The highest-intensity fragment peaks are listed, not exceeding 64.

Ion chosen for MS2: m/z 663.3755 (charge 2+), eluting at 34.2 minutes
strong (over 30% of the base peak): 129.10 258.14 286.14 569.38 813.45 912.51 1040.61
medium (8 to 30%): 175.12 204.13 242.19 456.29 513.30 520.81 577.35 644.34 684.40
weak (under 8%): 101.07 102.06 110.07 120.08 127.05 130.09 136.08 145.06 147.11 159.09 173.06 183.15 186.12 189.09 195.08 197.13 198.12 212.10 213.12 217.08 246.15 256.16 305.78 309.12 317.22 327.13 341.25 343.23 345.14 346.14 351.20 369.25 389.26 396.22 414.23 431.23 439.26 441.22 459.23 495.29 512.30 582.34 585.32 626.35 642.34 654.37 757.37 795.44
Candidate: (cam)-DLKVEDIPLAR (55%) or D(cam)LKVEDIPLAR (30%)
The doubt is over which residue is modified.
Source protein: Apolipoprotein B-100 (APOB, P04114) | Protein positions: 2695-2705 | Species: Homo sapiens
Fragment matches, assuming the first:
102.06 imm E
145.06 a_1
173.06 b_1
175.12 y_1
242.19 int(LK)
246.15 y_2
258.14 a_2
286.14 b_2
341.25 int(LKV)
396.22 b_3-H2O
414.23 b_3
439.26 y_4-NH3
456.29 y_4
495.29 b_4-H2O
512.30 y_9-NH3^2+
513.30 b_4
520.81 y_9^2+
569.38 y_5
577.35 y_10^2+
642.34 b_5
654.37 parent-H2O^2+
684.40 y_6
757.37 b_6
795.44 y_7-H2O
813.45 y_7
912.51 y_8
1040.61 y_9

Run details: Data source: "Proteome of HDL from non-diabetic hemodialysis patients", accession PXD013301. The sample analysed here came from Homo sapiens. Sample details: material: HDL from plasma; clinical group: hemodialysis, non-diabetic. The enzyme used for digestion was trypsin. Source instrument: Q Exactive.